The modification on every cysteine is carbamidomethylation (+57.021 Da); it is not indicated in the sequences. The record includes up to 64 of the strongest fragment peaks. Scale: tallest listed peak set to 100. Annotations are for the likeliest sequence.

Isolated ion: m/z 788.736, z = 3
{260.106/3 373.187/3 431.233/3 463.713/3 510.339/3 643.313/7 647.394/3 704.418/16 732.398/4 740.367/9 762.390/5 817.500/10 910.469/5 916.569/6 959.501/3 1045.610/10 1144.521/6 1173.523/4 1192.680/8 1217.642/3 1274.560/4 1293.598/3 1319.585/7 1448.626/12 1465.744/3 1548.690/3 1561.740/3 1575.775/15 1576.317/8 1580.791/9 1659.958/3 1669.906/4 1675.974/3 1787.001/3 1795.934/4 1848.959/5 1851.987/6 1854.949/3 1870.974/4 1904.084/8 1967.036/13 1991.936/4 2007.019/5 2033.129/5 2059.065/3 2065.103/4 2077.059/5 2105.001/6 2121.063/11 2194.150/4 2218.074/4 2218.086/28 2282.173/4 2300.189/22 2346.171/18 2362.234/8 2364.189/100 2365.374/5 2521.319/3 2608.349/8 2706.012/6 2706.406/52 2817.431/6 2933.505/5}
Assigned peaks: y4 at 510.339, y5 +H at 647.394, y6 +G at 704.418, y7 +L at 817.500, y8 +V at 916.569, y9 +E at 1045.610, y10 +F at 1192.680, y15 at 1848.959, y17 +GT at 2007.019, y18 +N at 2121.063, b9^2 at 463.713, b12 +M[Oxidation]VF at 1319.585, b13 +E at 1448.626, b18 at 1991.936, b19 +L at 2105.001, b20 +L at 2218.086, y13-18 at 1580.791, parent at 2364.189
Putative peptide: SGVNGTHICM[Oxidation]VFEVLGHHLLK [very strong]
Modifications: oxidation on M10; Chemical formula: C104H166N30O29S2; Monoisotopic mass: 2363.1878 Da; Bonds covered: 14 of 20; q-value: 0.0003; Source protein: SRSF protein kinase 1 (Srpk1, O70551); Residues: 154-174; Observed mass: 2363.186 Da; Cleavage: one end was not made by the enzyme

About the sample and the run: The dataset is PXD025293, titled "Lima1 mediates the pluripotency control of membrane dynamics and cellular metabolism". This one is from Mus musculus. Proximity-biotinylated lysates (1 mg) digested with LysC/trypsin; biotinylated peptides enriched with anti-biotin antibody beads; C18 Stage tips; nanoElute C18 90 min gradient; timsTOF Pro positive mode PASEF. Sample conditions: treatment: proximity-dependent biotinylation of Lima1 interactors; extract: anti-biotin antibody enrichment of biotinylated peptides. The protease used was trypsin. Measurements were performed with timsTOF Pro as the instrument. Multiply charged fragments may be listed at their singly charged m/z, since the data were charge-deconvoluted.